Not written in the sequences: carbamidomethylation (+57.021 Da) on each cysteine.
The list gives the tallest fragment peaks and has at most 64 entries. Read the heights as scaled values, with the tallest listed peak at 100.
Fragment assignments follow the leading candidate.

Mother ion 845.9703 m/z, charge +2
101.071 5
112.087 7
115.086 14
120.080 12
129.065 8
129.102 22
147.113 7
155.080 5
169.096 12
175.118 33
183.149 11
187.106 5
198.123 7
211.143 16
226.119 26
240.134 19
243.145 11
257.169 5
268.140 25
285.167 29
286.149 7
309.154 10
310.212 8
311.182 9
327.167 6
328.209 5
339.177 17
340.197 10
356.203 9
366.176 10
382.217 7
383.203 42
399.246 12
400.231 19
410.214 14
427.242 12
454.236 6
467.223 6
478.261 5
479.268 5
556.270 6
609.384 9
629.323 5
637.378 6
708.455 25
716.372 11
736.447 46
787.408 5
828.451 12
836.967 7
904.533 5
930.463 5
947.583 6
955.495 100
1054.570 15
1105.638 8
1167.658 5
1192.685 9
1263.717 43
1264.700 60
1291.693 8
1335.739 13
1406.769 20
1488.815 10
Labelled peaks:
* 175.118 = y1
* 400.231 = y3
* 716.372 = y7
* 787.408 = y8
* 955.495 = y10
* 478.261 = y10++
* 1054.570 = y11
* 1167.658 = y12
* 1264.700 = y13
* 1335.739 = y14
* 1406.769 = y15
* 129.065 = b2
* 285.167 = b3
* 356.203 = b4
* 427.242 = b5
* 637.378 = b7
* 736.447 = b8
* 904.533 = b10
* 1291.693 = b15
* 286.149 = y2-NH3
* 382.217 = y3-H2O
* 383.203 = y3-NH3
* 454.236 = y4-NH3
* 268.140 = b3-NH3
* 339.177 = b4-NH3
* 410.214 = b5-NH3
* 101.071 = a2
* 257.169 = a3
* 328.209 = a4
* 399.246 = a5
* 609.384 = a7
* 708.455 = a8
* 1263.717 = a15
* 836.967 = prec-H2O++
* 169.096 = internal AP
* 183.149 = internal PL-CO
* 198.123 = internal PQ-CO
* 211.143 = internal PL
* 226.119 = internal PQ
* 240.134 = internal AAP
* 310.212 = internal PLV
* 327.167 = internal PAAS
* 112.087 = immonium R-NH3
Hits:
* GARAAPLVPAASASAPQR (prob. 0.99)
Modifications: none
Chemical formula: C72H123N25O22
Monoisotopic mass: 1689.9275 Da
Error: -0.8 ppm
Order taken from the database: G1-A2, P9-A10, S12-A15, P16-Q17

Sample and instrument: The sample: run type: standard. Fragmentation | HCD. The sample consists of synthetic peptides.